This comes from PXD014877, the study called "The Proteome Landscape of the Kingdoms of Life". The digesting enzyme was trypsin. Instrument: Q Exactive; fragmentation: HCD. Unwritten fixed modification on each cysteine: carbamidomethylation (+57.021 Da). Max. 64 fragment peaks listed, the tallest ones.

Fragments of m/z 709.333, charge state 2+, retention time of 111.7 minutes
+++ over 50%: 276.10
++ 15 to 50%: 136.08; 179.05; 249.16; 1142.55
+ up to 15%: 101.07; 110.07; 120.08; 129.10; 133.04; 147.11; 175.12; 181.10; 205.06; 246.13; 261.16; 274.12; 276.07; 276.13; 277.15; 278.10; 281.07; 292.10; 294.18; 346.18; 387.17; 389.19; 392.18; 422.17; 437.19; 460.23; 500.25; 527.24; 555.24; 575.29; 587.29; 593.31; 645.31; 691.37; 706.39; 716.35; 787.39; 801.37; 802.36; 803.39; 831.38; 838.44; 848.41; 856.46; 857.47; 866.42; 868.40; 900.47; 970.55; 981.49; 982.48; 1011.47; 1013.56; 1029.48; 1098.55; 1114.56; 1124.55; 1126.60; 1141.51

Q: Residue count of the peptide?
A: It has 12 residues.

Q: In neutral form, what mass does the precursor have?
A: (m/z − 1.00728) × 2 = 1416.651 Da.

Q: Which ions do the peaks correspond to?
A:
mz,ion
276.10,y2
136.08,Imm-Y
249.16,a2
179.05,y1
133.04,Imm-C(cam)
831.38,b7
110.07,Imm-H
277.15,b2
437.19,b3
587.29,y5
1141.51,y10
868.40,y8
1029.48,b9
803.39,a7
981.49,y9
1124.55,b10-H2O
246.13,int(CL-CO)
1011.47,b9-H2O
389.19,y3
274.12,int(CL)

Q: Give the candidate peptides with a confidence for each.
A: LYCLSGHPTLPC
Estimated probability: 0.99

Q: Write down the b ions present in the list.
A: b2, b3, b7 and b9.

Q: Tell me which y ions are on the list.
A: y1, y2, y3, y5, y8, y9 and y10.

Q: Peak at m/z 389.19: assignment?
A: The peak at m/z 389.19 is y3: the last 3 residues (LPC), charge 1+.